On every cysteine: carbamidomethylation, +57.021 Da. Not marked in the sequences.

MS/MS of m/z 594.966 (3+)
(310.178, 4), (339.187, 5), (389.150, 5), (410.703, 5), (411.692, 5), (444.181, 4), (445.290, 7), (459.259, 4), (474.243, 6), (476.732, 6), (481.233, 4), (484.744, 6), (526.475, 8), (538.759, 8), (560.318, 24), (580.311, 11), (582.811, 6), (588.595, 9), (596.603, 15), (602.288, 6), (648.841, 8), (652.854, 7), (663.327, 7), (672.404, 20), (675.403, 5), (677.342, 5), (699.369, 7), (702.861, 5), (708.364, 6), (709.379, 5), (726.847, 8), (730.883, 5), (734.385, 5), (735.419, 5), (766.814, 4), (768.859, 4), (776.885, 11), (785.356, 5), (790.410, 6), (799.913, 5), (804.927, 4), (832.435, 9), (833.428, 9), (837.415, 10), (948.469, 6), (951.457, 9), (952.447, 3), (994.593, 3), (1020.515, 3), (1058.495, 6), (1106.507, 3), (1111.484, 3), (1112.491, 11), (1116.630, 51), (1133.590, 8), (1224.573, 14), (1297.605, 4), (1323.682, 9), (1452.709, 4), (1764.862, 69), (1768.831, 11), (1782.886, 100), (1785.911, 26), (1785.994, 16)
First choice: HEK[hydroxyisobutyryl]VQENCIDLVGR (medium)
Fragment ions:
mz,ion
1782.89,precursor
672.40,y6
1224.57,b9
580.31,b4
837.42,b6
951.46,b7
832.44,y7
726.85,b11++
602.29,y10++
1058.50,y9-NH3
708.36,b5
410.70,b6-NH3++
481.23,b3
1111.48,b8

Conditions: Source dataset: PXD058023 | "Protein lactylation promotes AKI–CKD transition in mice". This one is from Mus musculus. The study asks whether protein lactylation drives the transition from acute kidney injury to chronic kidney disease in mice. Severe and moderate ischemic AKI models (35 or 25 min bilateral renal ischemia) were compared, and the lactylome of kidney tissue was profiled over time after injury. Proteins were proteolysed with trypsin. The mass spectrometer used for acquisition was timsTOF Pro. These are deconvoluted peaks, so an ion of higher charge, the precursor included, can appear at its 1+ m/z.